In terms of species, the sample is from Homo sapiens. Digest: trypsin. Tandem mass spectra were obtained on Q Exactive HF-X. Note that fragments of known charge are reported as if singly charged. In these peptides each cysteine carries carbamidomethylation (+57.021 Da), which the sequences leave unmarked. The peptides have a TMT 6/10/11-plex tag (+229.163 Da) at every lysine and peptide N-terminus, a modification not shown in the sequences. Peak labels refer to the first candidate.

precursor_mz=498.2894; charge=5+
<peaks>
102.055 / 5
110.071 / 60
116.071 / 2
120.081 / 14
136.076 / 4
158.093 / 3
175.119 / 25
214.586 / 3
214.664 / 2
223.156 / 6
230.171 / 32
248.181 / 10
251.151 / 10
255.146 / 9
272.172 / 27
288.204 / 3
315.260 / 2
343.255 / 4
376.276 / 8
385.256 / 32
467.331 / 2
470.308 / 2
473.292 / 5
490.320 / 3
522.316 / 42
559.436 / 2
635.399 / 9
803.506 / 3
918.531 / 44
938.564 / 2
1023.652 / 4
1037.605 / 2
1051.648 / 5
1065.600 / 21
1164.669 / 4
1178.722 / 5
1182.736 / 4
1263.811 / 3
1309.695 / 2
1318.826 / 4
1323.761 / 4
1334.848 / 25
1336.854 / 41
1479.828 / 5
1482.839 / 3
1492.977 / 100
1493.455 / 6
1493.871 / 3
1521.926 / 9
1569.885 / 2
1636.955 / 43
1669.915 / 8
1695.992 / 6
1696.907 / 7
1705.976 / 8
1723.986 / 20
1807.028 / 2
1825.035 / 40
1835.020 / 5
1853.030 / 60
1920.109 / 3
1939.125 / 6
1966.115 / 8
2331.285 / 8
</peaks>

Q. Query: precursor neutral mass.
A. Using (m/z − 1.00728) × 5, the mass is 2486.411 Da.

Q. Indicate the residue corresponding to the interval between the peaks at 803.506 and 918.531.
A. Gap 115.025: aspartate (D), residue mass 115.027.

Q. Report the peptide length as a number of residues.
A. It contains 15 residues.

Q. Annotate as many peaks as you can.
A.
102.055,immonium E
110.071,immonium H
120.081,immonium F
158.093,y1-NH3
175.119,y1
223.156,LH-CO internal
230.171,tag ion
251.151,LH internal
255.146,y2-NH3
272.172,y2
385.256,y3
473.292,KD internal
522.316,y4
559.436,a1
635.399,y5
803.506,b3
918.531,b4
1037.605,a5
1065.600,b5
1164.669,b6
1323.761,y9
1521.926,b7
1569.885,y11
1636.955,b8
1695.992,a9
1705.976,b9-H2O
1723.986,b9
1825.035,a10
1835.020,b10-H2O
1853.030,b10
1966.115,b11

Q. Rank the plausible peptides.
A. KSEDFVKDSELHLPR (firm)

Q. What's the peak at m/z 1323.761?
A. Peak m/z 1323.761 -> y9: the last 9 residues (KDSELHLPR), charge 1+.

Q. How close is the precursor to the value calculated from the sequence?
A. By calculation the m/z is 498.2893, which means an error of +0.2 ppm.

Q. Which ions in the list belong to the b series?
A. b3, b4, b5, b6, b7, b8, b9, b10 and b11.